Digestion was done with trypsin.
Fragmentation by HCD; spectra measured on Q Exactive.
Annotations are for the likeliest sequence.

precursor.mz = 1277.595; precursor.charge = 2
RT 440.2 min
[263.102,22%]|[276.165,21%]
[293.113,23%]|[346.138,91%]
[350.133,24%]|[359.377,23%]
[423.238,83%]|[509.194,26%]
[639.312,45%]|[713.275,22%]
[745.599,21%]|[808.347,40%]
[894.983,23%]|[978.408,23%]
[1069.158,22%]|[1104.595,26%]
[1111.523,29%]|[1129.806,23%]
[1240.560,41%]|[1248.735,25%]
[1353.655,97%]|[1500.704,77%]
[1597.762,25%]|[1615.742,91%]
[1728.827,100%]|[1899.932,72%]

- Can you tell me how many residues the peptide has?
  It has 21 residues.

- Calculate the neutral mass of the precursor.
  2553.175 Da. Working: subtract the proton mass 1.00728 from the m/z, then multiply by 2.

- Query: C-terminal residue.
  Residue: arginine (R).

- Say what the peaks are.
  276.165 = y_2 +TR | 423.238 = y_3 +F | 639.312 = y_5 +TD | 1111.523 = y_9 | 1240.560 = y_10 +E | 1353.655 = y_11 +I | 1500.704 = y_12 +F | 1615.742 = y_13 +D | 1728.827 = y_14 +L | 263.102 = b_2 +DF | 713.275 = b_6 | 346.138 = b_3-H2O | 509.194 = b_4-H2O | 808.347 = b_7-H2O | 293.113 = YE internal | 350.133 = YEG internal

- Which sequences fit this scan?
  DFTYEGILDFIEEETLTDFTR
Estimated probability: 99%
Other candidates: none found

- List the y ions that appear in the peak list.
  y2, y3, y5, y9, y10, y11, y12, y13 and y14.

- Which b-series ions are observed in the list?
  b2 and b6.